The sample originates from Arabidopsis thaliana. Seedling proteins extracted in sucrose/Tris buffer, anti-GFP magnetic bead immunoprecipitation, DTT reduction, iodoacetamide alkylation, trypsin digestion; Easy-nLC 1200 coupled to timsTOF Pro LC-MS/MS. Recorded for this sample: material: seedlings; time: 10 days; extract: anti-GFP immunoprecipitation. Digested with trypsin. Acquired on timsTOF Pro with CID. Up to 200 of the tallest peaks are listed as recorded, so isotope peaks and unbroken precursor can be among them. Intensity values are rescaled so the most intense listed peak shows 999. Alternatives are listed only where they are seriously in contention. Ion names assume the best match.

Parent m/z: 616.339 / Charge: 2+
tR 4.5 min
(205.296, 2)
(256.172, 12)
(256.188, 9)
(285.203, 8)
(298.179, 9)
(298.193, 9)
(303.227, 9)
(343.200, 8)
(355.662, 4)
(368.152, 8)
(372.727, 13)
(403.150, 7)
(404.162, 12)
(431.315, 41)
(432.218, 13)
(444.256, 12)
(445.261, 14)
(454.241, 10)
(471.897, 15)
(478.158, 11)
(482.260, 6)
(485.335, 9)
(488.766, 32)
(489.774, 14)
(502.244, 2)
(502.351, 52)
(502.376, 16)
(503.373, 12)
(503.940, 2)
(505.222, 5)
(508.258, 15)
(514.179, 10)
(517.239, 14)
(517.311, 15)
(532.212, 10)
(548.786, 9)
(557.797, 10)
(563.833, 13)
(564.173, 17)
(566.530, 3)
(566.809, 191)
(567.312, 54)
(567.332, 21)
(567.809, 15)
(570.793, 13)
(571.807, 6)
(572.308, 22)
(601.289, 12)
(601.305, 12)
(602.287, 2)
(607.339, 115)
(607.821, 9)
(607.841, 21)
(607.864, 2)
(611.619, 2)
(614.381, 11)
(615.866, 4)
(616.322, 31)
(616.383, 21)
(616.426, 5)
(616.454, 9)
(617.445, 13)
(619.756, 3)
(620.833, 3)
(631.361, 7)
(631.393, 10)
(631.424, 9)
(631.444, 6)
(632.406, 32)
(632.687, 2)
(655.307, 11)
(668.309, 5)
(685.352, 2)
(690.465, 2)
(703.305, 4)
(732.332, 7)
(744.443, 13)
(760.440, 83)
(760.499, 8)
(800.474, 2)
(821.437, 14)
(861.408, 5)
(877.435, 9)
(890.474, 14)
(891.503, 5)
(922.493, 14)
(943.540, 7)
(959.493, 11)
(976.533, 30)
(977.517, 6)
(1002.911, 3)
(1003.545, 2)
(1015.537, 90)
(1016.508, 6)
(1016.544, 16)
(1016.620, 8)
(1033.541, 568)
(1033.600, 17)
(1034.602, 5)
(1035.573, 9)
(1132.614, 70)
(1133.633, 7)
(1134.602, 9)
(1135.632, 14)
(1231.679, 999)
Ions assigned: 256.172 (b(3)), 343.200 (b(4)), 403.150 (int. GSEE), 431.315 (y(3)), 454.241 (b(5)-H2O), 488.766 (y(8)++), 502.351 (y(4)), 557.797 (y(10)-H2O++), 566.809 (y(10)++), 567.312 (y(10)++ isotope), 567.809 (y(10)++ 2nd isotope), 601.289 (b(6)), 602.287 (b(6) isotope), 607.339 (precursor-H2O++), 607.841 (precursor-H2O++ isotope), 631.393 (y(5)), 760.440 (y(6)), 959.493 (y(8)-NH3), 1015.537 (y(9)-H2O), 1016.508 (y(9)-NH3), 1016.544 (y(9)-H2O isotope), 1033.541 (y(9)), 1132.614 (y(10)), 1231.679 (precursor)
Possible peptides:
1) VVGSEEEAKKR (firm)
Molecular formula: C51H90N16O19
Calculated monoisotopic mass: 1230.6568 Da
Explained intensity: 75%
Backbone bonds with an ion: 8 of 10
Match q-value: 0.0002
Source protein: Multiple organellar RNA editing factor 2, chloroplastic (MORF2, O22793)
Protein positions: 115-125
Taxon: Arabidopsis thaliana
Precursor neutral mass: 1230.663 Da
Residues whose order the peaks leave open: K9-R11